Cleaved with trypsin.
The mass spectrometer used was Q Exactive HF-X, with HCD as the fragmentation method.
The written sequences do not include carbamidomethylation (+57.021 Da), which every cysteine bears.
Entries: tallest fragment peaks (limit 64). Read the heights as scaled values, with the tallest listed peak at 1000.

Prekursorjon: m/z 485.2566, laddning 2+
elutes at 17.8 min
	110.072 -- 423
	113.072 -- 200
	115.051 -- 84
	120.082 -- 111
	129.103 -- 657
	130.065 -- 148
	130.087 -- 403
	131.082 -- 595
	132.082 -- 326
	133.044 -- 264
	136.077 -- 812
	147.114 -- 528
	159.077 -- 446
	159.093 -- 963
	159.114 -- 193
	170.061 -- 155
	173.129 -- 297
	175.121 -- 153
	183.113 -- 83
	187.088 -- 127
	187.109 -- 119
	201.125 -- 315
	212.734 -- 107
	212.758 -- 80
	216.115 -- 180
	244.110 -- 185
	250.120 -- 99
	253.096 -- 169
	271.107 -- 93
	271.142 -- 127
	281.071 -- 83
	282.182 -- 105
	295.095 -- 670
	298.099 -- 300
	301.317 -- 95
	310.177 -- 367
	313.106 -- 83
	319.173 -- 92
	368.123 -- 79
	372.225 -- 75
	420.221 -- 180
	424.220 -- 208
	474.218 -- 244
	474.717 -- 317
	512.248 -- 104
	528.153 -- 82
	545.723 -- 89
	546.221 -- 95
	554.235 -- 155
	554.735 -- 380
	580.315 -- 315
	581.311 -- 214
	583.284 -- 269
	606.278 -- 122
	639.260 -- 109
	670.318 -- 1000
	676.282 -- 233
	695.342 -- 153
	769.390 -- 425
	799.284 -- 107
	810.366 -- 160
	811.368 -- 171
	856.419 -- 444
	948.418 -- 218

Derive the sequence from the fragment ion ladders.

The uncharged mass of the precursor at m/z 485.2566 (2+) is 968.499 Da.

The y ladder begins at 19.018 (water plus a proton) and is read from the C-terminus:
y1 175.121: +156.103 = R
y3 319.173: +144.052 = tentatively G + S, order unknown
y4 420.221: +101.048 = T
y5 583.284: +163.063 = Y
y6 670.318: +87.034 = S
y7 769.390: +99.072 = V
y8 856.419: +87.029 = S
Spacing between the final y ion and MH+: 113.09 = L/I

So far the sequence reads LSVSYT(144.052 Da)R, with masses in place of the unread parts. Read L as L or I.

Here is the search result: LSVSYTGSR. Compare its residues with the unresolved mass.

GS weighs 144.053, for the gap of 144.052.
Total: 968.493 Da calculated, 968.499 Da from the precursor.

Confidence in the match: 99%
Peak annotations: 670.318 y6, 136.077 immonium Y, 856.419 y8, 769.390 y7, 201.125 b2, 173.129 a2, 583.284 y5, 420.221 y4, 175.121 y1, 282.182 b3-H2O, 319.173 y3, 183.113 b2-H2O